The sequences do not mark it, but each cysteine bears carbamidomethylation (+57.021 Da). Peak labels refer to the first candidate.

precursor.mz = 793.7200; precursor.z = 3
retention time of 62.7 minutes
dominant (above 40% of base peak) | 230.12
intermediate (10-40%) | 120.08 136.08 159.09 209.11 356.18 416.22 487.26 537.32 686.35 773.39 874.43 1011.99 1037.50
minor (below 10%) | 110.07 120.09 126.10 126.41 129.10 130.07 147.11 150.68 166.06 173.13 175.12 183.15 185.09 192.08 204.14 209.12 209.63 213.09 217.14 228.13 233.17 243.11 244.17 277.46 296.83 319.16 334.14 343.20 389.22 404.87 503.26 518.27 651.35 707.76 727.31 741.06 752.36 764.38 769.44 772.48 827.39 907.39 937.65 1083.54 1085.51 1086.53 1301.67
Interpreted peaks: 147.11 -> y1; 204.14 -> y2; 319.16 -> y3; 416.22 -> y4; 487.26 -> y5; 686.35 -> y7; 773.39 -> y8; 874.43 -> y9; 1037.50 -> y10; 389.22 -> b3; 503.26 -> b4; 129.10 -> y1-H2O; 752.36 -> y14-H2O 2+; 233.17 -> a2; 727.31 -> int PEEGWQ; 120.08 -> immonium F; 136.08 -> immonium Y; 159.09 -> immonium W
Peptide matches:
1. LFQNPEEGWQLYTSAQAPDGK [0.99]
Modified residues: none | Formula: C107H155N27O35 | Precursor error: +8.5 ppm | Bond coverage: 11 of 20 | From protein: Noelin-2 (OLFM2, O95897) | Location: 23-43 | Species: Homo sapiens | Observed mass: 2378.138 Da | Residues the ladder does not order: L1-Q3, P5-L11, A15-Q16

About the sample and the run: The sample comes from Homo sapiens. For these spectra the fragmentation method was HCD.